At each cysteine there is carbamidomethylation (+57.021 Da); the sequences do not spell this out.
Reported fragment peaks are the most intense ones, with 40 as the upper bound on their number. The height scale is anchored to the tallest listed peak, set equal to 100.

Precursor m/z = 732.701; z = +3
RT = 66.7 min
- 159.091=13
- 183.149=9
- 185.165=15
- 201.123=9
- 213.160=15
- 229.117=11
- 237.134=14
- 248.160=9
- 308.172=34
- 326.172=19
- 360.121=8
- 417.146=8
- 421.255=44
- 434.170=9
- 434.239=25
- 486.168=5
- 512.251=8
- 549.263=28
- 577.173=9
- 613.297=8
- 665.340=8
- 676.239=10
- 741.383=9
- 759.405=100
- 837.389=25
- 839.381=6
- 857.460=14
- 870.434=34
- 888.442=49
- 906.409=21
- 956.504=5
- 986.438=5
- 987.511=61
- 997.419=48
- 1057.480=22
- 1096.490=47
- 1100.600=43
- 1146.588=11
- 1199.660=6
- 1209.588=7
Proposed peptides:
  VHAIPM(+15.99)DGCVLVEPIDWTK [very high, 99%]
PTMs: oxidation on M6; Calculated mass: 2195.0755 Da; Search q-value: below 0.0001; Protein match: Uncharacterized protein (SMACR_01474, A0A8S8ZUC3); Species: Sordaria macrospora; Precursor neutral mass: 2195.081 Da; Residues the ladder does not order: V1-H2, P5-M6, D7-G8, P14-I15, T18-K19
Peak assignments: 759.405 = y6 | 987.511 = y8 | 888.442 = y7 | 997.419 = b9 | 1096.490 = b10 | 421.255 = b4 | 1100.600 = y9 | 308.172 = b3 | 870.434 = y7-H2O | 549.263 = y4 | 434.239 = y3 | 837.389 = b8 | 326.172 = int. VEP | 185.165 = int. VL-CO | 213.160 = int. VL | 237.134 = b2 | 159.091 = Imm-W | 229.117 = int. VE | 676.239 = int. PM(+15.99)DGCV | 248.160 = y2 | 201.123 = int. VE-CO | 741.383 = y6-H2O | 577.173 = int. PM(+15.99)DGC | 417.146 = int. PM(+15.99)DG | 360.121 = int. PM(+15.99)D | 512.251 = int. PIDW | 613.297 = int. PIDWT | 665.340 = b6 | 1209.588 = b11 | 1199.660 = y10

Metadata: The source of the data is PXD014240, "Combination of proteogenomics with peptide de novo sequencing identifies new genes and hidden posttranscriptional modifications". This one is from Sordaria macrospora. Sample conditions: strain: R19027 (wild type); genotype: wild type; genome: PRJNA391581; material: mycelium; time: 7 days; medium: BMM liquid medium; method: trypsin digestion, pH 8. Enzymatic digestion was performed using trypsin.